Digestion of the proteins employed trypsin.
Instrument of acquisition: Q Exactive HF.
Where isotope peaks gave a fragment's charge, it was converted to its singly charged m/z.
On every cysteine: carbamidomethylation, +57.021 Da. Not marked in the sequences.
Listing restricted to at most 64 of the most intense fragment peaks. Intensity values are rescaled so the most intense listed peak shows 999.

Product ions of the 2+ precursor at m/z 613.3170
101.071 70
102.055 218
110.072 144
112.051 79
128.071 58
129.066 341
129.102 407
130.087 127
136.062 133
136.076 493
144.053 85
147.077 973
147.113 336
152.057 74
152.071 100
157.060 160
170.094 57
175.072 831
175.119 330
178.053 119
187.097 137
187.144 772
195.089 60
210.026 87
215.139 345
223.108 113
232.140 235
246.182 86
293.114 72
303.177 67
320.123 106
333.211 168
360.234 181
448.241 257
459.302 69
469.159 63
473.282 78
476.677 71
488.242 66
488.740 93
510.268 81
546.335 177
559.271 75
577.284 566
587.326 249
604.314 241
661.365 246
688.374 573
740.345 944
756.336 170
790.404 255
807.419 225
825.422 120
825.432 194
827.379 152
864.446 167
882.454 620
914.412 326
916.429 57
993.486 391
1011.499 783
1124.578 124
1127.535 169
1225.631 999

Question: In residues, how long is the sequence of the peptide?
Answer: Residue count: 11.

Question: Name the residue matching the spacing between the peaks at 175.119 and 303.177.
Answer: The residue mass of glutamine (Q) is 128.059, which matches the gap of 128.058.

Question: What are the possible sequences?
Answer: TLEGHTNAVQR [99%]

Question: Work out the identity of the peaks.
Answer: 175.12 -> y1 +R, 303.18 -> y2 +Q, 473.28 -> y4 +AV, 587.33 -> y5 +N, 688.37 -> y6 +T, 825.43 -> y7 +H, 882.45 -> y8 +G, 1011.50 -> y9 +E, 1124.58 -> y10 +L, 215.14 -> b2 +TL, 807.42 -> y7-H2O, 864.45 -> y8-H2O, 993.49 -> y9-H2O, 187.14 -> a2, 604.31 -> prec-H2O++, 1225.63 -> prec, 101.07 -> Imm-Q, 102.06 -> Imm-E, 110.07 -> Imm-H

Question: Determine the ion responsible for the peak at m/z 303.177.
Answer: m/z 303.177 is y2: the last 2 residues (QR), charge 1+.

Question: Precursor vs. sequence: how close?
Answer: The calculated m/z is 613.3178, so the error is -1.3 ppm.